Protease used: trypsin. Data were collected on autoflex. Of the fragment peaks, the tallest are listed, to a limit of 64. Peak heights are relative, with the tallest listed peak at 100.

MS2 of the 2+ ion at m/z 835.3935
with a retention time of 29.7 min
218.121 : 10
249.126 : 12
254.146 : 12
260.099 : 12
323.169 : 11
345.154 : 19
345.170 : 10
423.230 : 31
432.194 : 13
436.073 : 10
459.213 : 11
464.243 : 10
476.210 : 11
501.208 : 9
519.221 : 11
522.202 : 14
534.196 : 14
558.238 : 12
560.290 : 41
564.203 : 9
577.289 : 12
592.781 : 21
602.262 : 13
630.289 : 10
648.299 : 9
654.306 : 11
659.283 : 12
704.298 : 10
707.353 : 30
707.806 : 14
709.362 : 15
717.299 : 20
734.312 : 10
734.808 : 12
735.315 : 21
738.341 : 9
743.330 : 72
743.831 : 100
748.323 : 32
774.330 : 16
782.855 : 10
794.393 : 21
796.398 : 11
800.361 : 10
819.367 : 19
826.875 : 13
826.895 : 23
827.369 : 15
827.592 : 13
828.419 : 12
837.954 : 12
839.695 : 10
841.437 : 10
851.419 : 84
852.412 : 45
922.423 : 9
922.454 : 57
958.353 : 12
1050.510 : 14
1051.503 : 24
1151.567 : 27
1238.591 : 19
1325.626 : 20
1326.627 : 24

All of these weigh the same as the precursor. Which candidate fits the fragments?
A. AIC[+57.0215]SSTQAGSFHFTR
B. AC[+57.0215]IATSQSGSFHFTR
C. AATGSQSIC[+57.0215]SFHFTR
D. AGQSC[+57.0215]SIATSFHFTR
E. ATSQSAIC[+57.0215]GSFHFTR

Answer: A
Matches among the b and y ions: 16 for A, 9 for B, 5 for C, 7 for D and 7 for E.

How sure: almost certain, 99%
Peak labels: y3 (423.230) | y4 (560.290) | y5 (707.353) | y6 (794.393) | y7 (851.419) | y8 (922.454) | y9 (1050.510) | y10 (1151.567) | y11 (1238.591) | y12 (1325.626) | y13^2 (743.330) | b3 (345.154) | b4 (432.194) | b5 (519.221) | b7 (748.323) | b8 (819.367) | y12-18^2 (654.306) | y13-18^2 (734.312) | y13-17^2 (734.808) | b5-18 (501.208) | b6-18 (602.262) | p-17^2 (826.875) | y13-17^2 isotope (735.315) | y13^2 isotope (743.831) | p-17^2 isotope (827.369) | y12 isotope (1326.627)